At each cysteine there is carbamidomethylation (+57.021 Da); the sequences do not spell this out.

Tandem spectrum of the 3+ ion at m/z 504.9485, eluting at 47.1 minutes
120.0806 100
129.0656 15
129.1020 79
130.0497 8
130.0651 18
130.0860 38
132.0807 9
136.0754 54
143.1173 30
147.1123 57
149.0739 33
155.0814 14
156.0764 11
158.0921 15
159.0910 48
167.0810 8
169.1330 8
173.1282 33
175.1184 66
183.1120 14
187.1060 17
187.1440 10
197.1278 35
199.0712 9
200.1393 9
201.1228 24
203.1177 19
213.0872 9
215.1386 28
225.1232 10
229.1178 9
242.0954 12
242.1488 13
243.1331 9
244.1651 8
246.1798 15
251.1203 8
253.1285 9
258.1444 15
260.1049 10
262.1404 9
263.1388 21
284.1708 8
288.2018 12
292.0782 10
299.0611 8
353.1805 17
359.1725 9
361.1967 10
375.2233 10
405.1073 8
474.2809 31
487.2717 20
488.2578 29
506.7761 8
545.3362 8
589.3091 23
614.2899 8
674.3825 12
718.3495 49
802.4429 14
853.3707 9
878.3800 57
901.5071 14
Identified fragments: y1 175.1184; y4 545.3362; y5 674.3825; y6 802.4429; y7 901.5071; b2 243.1331; y1-NH3 158.0921; y3-NH3 2+ 200.1393; y8-NH3 2+ 506.7761; b2-H2O 225.1232; b3-H2O 353.1805; a2 215.1386
Match: ELQIQVQEELKR
Confidence in the match: very high
Other possibilities: none in contention
Mods: none | Mass error: -4.7 ppm | Matched intensity: 16% | From protein: Bromodomain PHD finger transcription factor (Bptf, A2A654) | Location: 2749-2760 | Residues the ladder does not order: E1-L2, Q3-Q5, E9-K11

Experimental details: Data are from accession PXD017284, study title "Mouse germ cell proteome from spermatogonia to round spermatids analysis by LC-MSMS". Sample source (organism): Mus musculus. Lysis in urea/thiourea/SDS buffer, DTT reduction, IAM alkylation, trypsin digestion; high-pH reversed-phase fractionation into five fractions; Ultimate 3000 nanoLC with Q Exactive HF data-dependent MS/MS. Experimental condition: material: male germ cells; fraction: fraction 1. The peptides come from proteins digested with trypsin. Acquisition: HCD on Q Exactive HF.